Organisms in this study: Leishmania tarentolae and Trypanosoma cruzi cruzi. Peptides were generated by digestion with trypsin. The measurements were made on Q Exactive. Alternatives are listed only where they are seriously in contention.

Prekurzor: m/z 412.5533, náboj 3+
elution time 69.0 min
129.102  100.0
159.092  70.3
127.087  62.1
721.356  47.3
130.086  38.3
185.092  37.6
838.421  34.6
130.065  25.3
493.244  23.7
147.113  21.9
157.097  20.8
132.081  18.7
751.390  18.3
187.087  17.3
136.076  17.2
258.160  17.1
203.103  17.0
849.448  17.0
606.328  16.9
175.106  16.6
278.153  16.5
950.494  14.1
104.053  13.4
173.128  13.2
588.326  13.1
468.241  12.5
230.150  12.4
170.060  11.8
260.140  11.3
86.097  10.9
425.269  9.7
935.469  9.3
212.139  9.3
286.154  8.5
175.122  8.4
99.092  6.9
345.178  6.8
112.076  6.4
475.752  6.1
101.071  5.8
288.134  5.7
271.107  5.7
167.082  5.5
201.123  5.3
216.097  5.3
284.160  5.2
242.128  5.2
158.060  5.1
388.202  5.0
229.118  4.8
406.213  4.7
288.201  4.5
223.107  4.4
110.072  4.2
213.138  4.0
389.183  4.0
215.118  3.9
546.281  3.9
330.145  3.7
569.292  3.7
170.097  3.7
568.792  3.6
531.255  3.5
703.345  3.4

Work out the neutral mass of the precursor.
Neutral mass = 3 × (m/z − 1.00728) = 1234.638 Da.

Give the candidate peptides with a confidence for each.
{"VWTKDLSQMK": "confident"}

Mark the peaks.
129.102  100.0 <y1-H2O>
159.092  70.3 <imm(W)>
127.087  62.1 <none>
721.356  47.3 <y6>
130.086  38.3 <y1-NH3>
185.092  37.6 <none>
838.421  34.6 <none>
130.065  25.3 <none>
493.244  23.7 <y4>
147.113  21.9 <y1>
157.097  20.8 <none>
132.081  18.7 <none>
751.390  18.3 <none>
187.087  17.3 <none>
136.076  17.2 <none>
258.160  17.1 <a2>
203.103  17.0 <none>
849.448  17.0 <y7>
606.328  16.9 <y5>
175.106  16.6 <none>
278.153  16.5 <y2>
950.494  14.1 <y8>
104.053  13.4 <imm(M)>
173.128  13.2 <none>
588.326  13.1 <none>
468.241  12.5 <none>
230.150  12.4 <none>
170.060  11.8 <none>
260.140  11.3 <none>
86.097  10.9 <imm(L/I)>
425.269  9.7 <none>
935.469  9.3 <none>
212.139  9.3 <none>
286.154  8.5 <b2>
175.122  8.4 <none>
99.092  6.9 <none>
345.178  6.8 <int(TKD)>
112.076  6.4 <none>
475.752  6.1 <y8²⁺>
101.071  5.8 <imm(Q)>
288.134  5.7 <none>
271.107  5.7 <none>
167.082  5.5 <none>
201.123  5.3 <none>
216.097  5.3 <none>
284.160  5.2 <none>
242.128  5.2 <none>
158.060  5.1 <none>
388.202  5.0 <y3-H2O>
229.118  4.8 <none>
406.213  4.7 <y3>
288.201  4.5 <none>
223.107  4.4 <none>
110.072  4.2 <none>
213.138  4.0 <none>
389.183  4.0 <y3-NH3>
215.118  3.9 <none>
546.281  3.9 <none>
330.145  3.7 <none>
569.292  3.7 <y9²⁺+i>
170.097  3.7 <none>
568.792  3.6 <y9²⁺>
531.255  3.5 <int(WTKD)>
703.345  3.4 <y6-H2O>
Probable second peptide in the scan: TTVPSYYHIR/3 at m/z 412.88, with b2 203.10, y2 288.20, y4 588.33, y5 751.39, y6 838.42, y7 935.47